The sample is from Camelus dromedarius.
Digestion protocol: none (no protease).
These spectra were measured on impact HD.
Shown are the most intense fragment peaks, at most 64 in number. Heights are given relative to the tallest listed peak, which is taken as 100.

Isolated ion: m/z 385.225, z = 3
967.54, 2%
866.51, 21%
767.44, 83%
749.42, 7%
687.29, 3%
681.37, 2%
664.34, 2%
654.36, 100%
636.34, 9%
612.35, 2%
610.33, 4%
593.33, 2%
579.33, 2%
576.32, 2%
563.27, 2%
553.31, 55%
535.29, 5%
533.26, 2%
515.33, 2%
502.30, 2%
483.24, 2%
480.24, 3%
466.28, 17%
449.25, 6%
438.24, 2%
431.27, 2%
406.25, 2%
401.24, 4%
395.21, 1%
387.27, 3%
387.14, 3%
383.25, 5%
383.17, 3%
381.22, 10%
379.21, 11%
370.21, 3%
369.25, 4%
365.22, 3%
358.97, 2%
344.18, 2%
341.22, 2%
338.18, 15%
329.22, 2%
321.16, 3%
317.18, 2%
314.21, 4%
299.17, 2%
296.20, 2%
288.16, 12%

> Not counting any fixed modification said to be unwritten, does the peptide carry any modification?
No modification to report.

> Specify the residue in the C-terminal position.
That is arginine (R).

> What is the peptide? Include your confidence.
{"VSTVLTSKYR": "secure, 99%"}

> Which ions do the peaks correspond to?
338.18 -> y2, 466.28 -> y3, 553.31 -> y4, 654.36 -> y5, 767.44 -> y6, 866.51 -> y7, 288.16 -> b3, 321.16 -> y2-17, 449.25 -> y3-17, 636.34 -> y5-18, 749.42 -> y6-18, 296.20 -> internal-TVL-18, 314.21 -> internal-TVL, 317.18 -> internal-TSK, 401.24 -> internal-STVL, 480.24 -> internal-TSKY

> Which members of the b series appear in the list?
b3.

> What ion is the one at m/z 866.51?
mz=866.51; ion=y7; description=the last 7 residues (VLTSKYR), charge 1+

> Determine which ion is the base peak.
At m/z 654.36: y5, corresponding to the last 5 residues (TSKYR), charge 1+.